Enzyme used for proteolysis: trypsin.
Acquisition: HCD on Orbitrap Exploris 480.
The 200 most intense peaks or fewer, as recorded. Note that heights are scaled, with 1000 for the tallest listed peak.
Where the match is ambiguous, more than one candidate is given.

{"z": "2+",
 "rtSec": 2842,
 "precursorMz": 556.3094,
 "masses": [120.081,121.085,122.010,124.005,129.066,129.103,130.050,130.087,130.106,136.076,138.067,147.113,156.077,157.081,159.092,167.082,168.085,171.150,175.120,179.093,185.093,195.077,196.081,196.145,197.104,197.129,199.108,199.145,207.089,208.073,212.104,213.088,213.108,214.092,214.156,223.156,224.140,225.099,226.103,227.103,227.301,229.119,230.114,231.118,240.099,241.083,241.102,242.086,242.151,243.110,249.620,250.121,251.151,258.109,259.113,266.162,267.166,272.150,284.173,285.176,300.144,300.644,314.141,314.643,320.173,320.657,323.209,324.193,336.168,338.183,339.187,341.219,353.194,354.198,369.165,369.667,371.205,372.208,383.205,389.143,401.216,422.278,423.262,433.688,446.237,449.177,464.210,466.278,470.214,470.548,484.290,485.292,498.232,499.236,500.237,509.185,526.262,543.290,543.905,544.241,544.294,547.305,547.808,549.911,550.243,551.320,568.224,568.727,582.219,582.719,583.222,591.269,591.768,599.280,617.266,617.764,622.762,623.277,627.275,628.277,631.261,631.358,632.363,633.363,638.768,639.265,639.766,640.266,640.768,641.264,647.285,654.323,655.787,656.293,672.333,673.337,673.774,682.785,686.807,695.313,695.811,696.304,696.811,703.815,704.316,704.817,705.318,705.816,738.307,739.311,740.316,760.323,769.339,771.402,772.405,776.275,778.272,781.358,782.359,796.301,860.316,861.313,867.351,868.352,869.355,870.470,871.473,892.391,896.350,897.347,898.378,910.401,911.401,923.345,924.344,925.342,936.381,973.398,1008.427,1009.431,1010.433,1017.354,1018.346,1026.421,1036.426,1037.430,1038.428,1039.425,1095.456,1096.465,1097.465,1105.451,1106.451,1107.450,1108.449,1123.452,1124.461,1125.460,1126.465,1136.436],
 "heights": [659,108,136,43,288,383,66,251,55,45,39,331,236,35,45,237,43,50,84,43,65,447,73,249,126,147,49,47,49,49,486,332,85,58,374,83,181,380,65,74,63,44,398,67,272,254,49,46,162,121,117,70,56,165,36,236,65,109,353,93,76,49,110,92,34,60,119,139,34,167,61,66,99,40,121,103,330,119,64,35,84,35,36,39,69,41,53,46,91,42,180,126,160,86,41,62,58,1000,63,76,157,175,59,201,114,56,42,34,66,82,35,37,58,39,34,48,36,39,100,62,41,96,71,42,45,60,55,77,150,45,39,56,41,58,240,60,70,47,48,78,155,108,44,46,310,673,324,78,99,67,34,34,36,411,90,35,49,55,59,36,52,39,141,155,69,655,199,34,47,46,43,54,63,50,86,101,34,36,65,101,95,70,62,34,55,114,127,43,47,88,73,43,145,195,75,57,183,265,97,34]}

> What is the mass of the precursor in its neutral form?
Multiplying (m/z − 1.00728) by 2 gives a neutral mass of 1110.604 Da.

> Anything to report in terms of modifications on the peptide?
None.

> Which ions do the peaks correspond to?
  175.120 y1 +R
  446.237 y4 +PSS
  543.290 y5 +P
  272.150 y5++
  672.333 y6 +E
  771.402 y7 +V
  870.470 y8 +V
  242.151 b2 +QI
  341.219 b3 +V
  526.262 y5-NH3
  654.323 y6-H2O
  224.140 b2-H2O
  323.209 b3-H2O
  324.193 b3-NH3
  422.278 b4-H2O
  423.262 b4-NH3
  551.320 b5-H2O
  214.156 a2
  547.305 p-H2O++
  544.294 y5 M+1
  547.808 p-H2O++ M+1
  673.337 y6 M+1
  772.405 y7 M+1
  871.473 y8 M+1

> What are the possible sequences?
1) QIVVEPPSSR (very high)